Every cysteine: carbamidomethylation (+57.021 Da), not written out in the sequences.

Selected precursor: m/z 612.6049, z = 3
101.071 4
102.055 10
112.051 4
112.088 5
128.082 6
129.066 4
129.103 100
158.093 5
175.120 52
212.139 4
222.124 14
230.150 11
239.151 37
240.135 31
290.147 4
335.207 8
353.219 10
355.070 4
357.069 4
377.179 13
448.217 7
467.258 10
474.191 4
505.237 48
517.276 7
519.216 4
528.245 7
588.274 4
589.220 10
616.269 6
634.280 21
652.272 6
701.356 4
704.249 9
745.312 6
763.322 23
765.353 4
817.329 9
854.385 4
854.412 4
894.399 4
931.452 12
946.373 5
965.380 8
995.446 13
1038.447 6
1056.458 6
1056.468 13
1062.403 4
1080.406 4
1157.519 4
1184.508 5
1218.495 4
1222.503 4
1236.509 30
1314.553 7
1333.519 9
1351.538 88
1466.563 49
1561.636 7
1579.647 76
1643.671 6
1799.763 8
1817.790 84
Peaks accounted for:
175.120	y1
290.147	y2
377.179	y3
448.217	y4
505.237	y5
634.280	y6
763.322	y7
965.380	y9
1080.406	y10
1236.509	y11
1351.538	y12
1466.563	y13
1579.647	y14
158.093	y1-NH3
616.269	y6-H2O
745.312	y7-H2O
474.191	y9-H2O^2
1062.403	y10-H2O
1218.495	y11-H2O
1333.519	y12-H2O
1561.636	y14-H2O
239.151	b2-H2O
240.135	b2-NH3
353.219	b3-NH3
467.258	b4-H2O
1056.458	b9-NH3
528.245	b9-H2O^2
1314.553	b11-NH3
1643.671	b15-H2O
101.071	a1
129.066	int(GA)
102.055	imm. E
112.088	imm. R-NH3
Suggested sequence: QKIDDRDSDEEGASDR
Estimated probability: 99%
Calculated mass: 1834.7929 Da | Mass error: -0.0 ppm | Share of listed intensity explained: 62% | Protein match: ATP-dependent RNA helicase DDX54 (DDX54, Q8TDD1) | Position in protein: 775-790 | Taxon: Homo sapiens | Order not fixed by the main ion series: Q1-K2, S8-D9

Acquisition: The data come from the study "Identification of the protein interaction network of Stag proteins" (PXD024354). The origin of the sample is Homo sapiens. The study maps chromatin-bound STAG1 (SA1) interaction partners in HCT116 cells with and without acute auxin-induced RAD21 (cohesin) degradation. SA1 immunoprecipitations from untreated, auxin-treated, control siRNA and SA1 siRNA cells, plus IgG mock pulldowns, were compared by label-free quantification in three biological replicates. Conditions of this sample: strain: HCT116 RAD21-mAID-mClover OsTIR1; material: chromatin-bound protein immunoprecipitate. Cleaved with trypsin. Which instrument? Q Exactive. Processing: isotope clusters collapsed and converted to charge 1; other peaks left as measured.